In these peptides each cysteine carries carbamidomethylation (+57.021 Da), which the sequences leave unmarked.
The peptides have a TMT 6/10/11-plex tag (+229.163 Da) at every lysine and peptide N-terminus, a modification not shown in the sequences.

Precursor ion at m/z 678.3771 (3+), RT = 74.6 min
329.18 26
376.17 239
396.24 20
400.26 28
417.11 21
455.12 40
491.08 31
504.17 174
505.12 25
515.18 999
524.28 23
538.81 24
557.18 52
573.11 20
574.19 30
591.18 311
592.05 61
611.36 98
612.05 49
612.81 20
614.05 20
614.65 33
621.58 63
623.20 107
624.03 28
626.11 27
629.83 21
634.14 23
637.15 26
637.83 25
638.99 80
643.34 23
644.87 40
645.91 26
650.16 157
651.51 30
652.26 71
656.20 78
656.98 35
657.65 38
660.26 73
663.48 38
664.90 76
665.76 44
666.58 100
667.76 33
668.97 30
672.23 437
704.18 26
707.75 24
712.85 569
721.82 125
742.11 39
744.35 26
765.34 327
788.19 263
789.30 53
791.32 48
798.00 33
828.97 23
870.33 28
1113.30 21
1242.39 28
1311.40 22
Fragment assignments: 376.17 is y1 | 504.17 is y2 | 591.18 is y3 | 791.32 is y5 | 623.20 is y9²⁺ | 400.26 is b2 | 515.18 is b3 | 788.19 is b6 | 557.18 is b9²⁺ | 721.82 is b12²⁺ | 765.34 is b13²⁺ | 712.85 is b12-H2O²⁺ | 672.23 is prec-H2O³⁺ | 505.12 is y2 iso1 | 592.05 is y3 iso1 | 789.30 is b6 iso1
Matches:
- GIDSSVPDIESLSQK (prob. 0.99)
Modifications: only the fixed ones
Monoisotopic mass: 2032.1094 Da
Mass error: +0.0 ppm
Intensity explained: 67%
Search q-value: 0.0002
Observed mass: 2032.109 Da
Residues whose order the peaks leave open: G1-I2, S4-V6, P7-I9, S11-L12

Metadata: In terms of species, the sample is from Mus musculus. For digestion, trypsin was used. Acquired with CID fragmentation. MS2 resolution: low (0.5 m/z tolerance).